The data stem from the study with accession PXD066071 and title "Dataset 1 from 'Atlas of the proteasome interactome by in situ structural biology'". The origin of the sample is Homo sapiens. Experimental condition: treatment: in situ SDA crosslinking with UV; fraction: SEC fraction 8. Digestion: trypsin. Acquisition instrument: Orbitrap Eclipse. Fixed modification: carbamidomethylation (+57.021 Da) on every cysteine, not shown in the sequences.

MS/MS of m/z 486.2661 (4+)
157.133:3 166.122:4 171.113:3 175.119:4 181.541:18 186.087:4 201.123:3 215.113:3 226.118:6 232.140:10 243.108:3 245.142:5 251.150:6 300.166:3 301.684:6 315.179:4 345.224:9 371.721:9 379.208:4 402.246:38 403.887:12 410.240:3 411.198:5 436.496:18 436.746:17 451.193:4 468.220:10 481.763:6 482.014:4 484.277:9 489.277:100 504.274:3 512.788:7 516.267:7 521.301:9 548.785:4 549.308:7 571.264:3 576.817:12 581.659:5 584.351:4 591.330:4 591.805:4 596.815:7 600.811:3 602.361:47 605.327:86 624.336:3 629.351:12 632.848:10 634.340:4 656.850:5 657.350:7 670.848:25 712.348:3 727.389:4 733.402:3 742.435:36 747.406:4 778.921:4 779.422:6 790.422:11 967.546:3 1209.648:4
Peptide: IHQHILPQGQGMLSGIGR (0.99)
Modified residues: none; Molecular formula: C84H140N28O23S; Mass error: -0.7 ppm; Explained intensity: 80%; Protein: Nuclear pore complex protein Nup133 (NUP133, Q8WUM0); Residues: 240-257; Taxon: Homo sapiens; Neutral mass: 1941.035 Da; Order taken from the database: I1-H2, P7-Q8
What each peak is:
157.133 3 n/a
166.122 4 n/a
171.113 3 int GI
175.119 4 y1
181.541 18 n/a
186.087 4 int QG
201.123 3 int LS
215.113 3 y2-NH3
226.118 6 int PQ
232.140 10 y2
243.108 3 int GQG
245.142 5 y5 2+
251.150 6 b2
300.166 3 n/a
301.684 6 y6 2+
315.179 4 b5 2+
345.224 9 y3
371.721 9 b6 2+
379.208 4 b3
402.246 38 y4
403.887 12 b11 3+
410.240 3 n/a
411.198 5 int PQGQ
436.496 18 n/a
436.746 17 n/a
451.193 4 n/a
468.220 10 int PQGQG
481.763 6 precursor-H2O 4+
482.014 4 precursor-NH3 4+
484.277 9 b8 2+
489.277 100 y5
504.274 3 b9-NH3 2+
512.788 7 b9 2+
516.267 7 b4
521.301 9 n/a
548.785 4 n/a
549.308 7 n/a
571.264 3 n/a
576.817 12 b10 2+
581.659 5 n/a
584.351 4 y6-H2O
591.330 4 n/a
591.805 4 y12-H2O 2+
596.815 7 b11-NH3 2+
600.811 3 y12 2+
602.361 47 y6
605.327 86 b11 2+
624.336 3 n/a
629.351 12 b5
632.848 10 n/a
634.340 4 n/a
656.850 5 n/a
657.350 7 y13 2+
670.848 25 b12 2+
712.348 3 n/a
727.389 4 b13 2+
733.402 3 y7
742.435 36 b6
747.406 4 n/a
778.921 4 n/a
779.422 6 n/a
790.422 11 y8
967.546 3 b8
1209.648 4 b11